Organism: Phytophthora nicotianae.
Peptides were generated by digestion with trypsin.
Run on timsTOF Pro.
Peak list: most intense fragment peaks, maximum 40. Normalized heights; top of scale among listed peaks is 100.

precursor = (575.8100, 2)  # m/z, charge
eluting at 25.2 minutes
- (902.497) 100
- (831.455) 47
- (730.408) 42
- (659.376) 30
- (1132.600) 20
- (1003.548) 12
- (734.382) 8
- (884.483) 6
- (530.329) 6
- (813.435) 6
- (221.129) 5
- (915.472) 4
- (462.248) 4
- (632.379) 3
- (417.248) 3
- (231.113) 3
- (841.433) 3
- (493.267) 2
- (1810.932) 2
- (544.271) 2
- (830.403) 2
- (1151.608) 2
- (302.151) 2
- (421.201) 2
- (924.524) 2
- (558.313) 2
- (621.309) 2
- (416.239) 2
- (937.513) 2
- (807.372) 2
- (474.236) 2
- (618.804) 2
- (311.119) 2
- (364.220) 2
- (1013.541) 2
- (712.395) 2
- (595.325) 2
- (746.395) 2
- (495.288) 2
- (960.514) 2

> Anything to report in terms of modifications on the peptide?
No, none to report.

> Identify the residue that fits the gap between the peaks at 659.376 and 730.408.
Taking the difference yields 71.032, in agreement with alanine (A), residue mass 71.037.

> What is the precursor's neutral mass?
Neutral mass: 1149.605 Da; formula: (m/z − 1.00728) × 2.

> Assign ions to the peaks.
y3 = 417.248, y4 = 530.329, y5 = 659.376, y6 = 730.408, y7 = 831.455, y7^2+ = 416.239, y8 = 902.497, y9 = 1003.548, b4 = 421.201, b7 = 734.382, y6-18 = 712.395, y7-18 = 813.435, y8-18 = 884.483, y9-18^2+ = 493.267, b2-18 = 231.113, b3-18 = 302.151, b5-18 = 474.236, a2 = 221.129

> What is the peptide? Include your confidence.
FTATAEILER
Confidence: firm, 99%

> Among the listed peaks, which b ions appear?
b4 and b7.

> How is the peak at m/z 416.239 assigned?
m/z 416.239 is identified as y7^2+, representing the last 7 residues (TAEILER), charge 2+.

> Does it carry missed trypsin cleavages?
Zero missed sites.

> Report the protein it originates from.
HECT domain-containing protein (L916_21469, W2HRA2), residues 1494 to 1503 (shared; other genes: 4).